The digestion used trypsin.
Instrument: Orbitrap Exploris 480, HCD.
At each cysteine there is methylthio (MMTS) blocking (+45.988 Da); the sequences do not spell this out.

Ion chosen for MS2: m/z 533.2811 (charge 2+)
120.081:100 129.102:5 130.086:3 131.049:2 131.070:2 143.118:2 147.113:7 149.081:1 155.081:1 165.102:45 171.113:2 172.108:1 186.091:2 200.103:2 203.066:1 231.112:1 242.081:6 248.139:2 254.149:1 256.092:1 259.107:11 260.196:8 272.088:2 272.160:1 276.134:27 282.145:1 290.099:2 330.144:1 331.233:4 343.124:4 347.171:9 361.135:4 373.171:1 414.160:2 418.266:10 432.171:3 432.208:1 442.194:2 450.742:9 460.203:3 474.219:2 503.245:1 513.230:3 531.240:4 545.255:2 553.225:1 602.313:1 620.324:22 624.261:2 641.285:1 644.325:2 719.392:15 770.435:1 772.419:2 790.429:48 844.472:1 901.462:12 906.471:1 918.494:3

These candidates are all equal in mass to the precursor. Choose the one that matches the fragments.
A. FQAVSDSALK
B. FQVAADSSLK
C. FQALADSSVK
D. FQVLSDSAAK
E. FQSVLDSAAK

A

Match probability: 99%
Peaks accounted for: 120.081 (F immonium); 129.102 (y1-H2O); 130.086 (y1-NH3); 143.118 (internal AV-CO); 147.113 (y1); 171.113 (internal AV); 172.108 (internal QA-CO); 200.103 (internal QA); 203.066 (internal SD); 248.139 (a2); 254.149 (internal SAL-H2O); 259.107 (b2-NH3); 260.196 (y2); 272.088 (internal SDS-H2O); 272.160 (internal SAL); 276.134 (b2); 290.099 (internal SDS); 330.144 (b3-NH3); 331.233 (y3); 347.171 (b3); 361.135 (internal SDSA); 373.171 (internal AVSD); 418.266 (y4); 450.742 (y9-H2O++); 602.313 (y6-H2O); 620.324 (y6); 719.392 (y7); 772.419 (y8-H2O); 790.429 (y8); 901.462 (y9-NH3); 918.494 (y9)